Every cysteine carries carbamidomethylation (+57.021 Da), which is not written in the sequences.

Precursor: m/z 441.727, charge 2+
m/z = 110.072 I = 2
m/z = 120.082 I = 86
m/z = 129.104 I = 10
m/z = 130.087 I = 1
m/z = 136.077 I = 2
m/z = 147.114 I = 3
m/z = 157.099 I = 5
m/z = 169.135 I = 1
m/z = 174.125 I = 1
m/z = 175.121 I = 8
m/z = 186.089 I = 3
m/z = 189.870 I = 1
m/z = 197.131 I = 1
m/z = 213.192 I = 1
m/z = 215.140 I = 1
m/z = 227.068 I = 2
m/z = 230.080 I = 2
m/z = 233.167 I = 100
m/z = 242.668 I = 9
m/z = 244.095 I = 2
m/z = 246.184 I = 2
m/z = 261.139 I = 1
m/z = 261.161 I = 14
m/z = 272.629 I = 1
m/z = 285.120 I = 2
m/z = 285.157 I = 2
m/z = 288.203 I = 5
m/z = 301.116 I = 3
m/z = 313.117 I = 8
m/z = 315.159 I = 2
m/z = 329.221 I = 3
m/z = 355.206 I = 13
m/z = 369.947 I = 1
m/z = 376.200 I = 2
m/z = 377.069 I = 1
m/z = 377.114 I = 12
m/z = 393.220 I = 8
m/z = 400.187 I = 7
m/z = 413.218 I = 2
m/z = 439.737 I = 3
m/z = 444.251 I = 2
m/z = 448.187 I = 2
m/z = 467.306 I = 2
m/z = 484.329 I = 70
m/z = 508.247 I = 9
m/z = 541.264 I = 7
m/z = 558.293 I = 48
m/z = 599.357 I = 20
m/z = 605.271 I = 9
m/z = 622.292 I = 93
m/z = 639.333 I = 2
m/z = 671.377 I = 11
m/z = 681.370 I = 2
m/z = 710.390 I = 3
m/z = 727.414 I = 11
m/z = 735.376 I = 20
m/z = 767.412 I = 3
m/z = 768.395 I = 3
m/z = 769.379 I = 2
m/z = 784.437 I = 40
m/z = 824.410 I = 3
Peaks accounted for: 147.114 y1 +K | 246.184 y2 +V | 393.220 y3 +M[Oxidation] | 508.247 y4 +D | 622.292 y5 +N | 735.376 y6 +I | 261.161 b2 +FI | 129.104 y1-H2O | 130.087 y1-NH3 | 329.221 y3-CH4SO | 444.251 y4-CH4SO | 558.293 y5-CH4SO | 605.271 y5-NH3 | 671.377 y6-CH4SO | 233.167 a2 | 230.080 int(ND) | 377.114 int(NDM[Oxidation]) | 120.082 imm. F
First choice: FINDM[Oxidation]VK
P(correct): 0.99
Other possibilities: none in contention
Modified residues: oxidation on M5
Elemental formula: C39H63N9O12S
Theoretical neutral mass: 881.4317 Da
Explained intensity: 62%
Bonds covered: 6 of 6
Source protein: Endosome/lysosome-associated apoptosis and autophagy regulator family member 2 (ELAPOR2, A8MWY0)
Taxon: Homo sapiens
Measured neutral mass: 881.439 Da

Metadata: Taxon: Homo sapiens. Peptides were produced with trypsin as the protease. MS2 fragmentation method: HCD.